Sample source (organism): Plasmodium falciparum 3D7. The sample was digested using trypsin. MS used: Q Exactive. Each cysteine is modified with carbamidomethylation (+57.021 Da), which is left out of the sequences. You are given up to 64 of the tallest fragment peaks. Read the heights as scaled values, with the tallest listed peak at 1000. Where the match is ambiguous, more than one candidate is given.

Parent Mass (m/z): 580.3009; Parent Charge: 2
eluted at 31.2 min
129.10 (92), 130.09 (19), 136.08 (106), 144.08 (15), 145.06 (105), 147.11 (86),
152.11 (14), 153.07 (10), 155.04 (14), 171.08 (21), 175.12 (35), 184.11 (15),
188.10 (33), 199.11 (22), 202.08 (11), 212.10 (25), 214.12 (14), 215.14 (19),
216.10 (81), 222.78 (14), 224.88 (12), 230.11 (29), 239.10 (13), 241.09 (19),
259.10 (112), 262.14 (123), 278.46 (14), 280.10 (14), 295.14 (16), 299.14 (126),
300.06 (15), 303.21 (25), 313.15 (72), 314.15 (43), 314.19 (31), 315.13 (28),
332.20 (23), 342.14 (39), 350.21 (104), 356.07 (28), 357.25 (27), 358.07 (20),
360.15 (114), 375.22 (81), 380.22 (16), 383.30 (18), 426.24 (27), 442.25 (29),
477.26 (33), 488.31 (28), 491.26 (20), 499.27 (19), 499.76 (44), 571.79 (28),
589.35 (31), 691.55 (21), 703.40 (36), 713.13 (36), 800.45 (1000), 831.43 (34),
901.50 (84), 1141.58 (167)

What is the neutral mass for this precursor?
The m/z less the proton mass (1.00728), all multiplied by 2, is 1158.587 Da.

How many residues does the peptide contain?
Residues: 11.

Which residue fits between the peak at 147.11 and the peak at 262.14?
The residue matching the gap of 115.03 is aspartate (D), residue mass 115.03.

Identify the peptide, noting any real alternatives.
SGNTPNTLLDK
Assignment confidence: firm

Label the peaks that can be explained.
129.10 is y1-H2O; 130.09 is y1-NH3; 145.06 is b2; 147.11 is y1; 184.11 is internal PN-CO; 188.10 is internal NT-CO; 199.11 is internal TP; 212.10 is internal PN; 215.14 is internal TL; 216.10 is internal NT; 241.09 is b3-H2O; 259.10 is b3; 262.14 is y2; 295.14 is internal NTP-H2O; 313.15 is internal NTP; 342.14 is b4-H2O; 360.15 is b4; 375.22 is y3; 442.25 is y8-H2O^2+; 488.31 is y4; 499.27 is y9-H2O^2+; 499.76 is y9-NH3^2+; 571.79 is p-NH3^2+; 589.35 is y5; 703.40 is y6; 800.45 is y7; 901.50 is y8

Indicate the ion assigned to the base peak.
It is y7 at m/z 800.45: the last 7 residues (PNTLLDK), charge 1+.

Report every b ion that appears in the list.
b2, b3 and b4.

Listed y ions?
y1, y2, y3, y4, y5, y6, y7 and y8.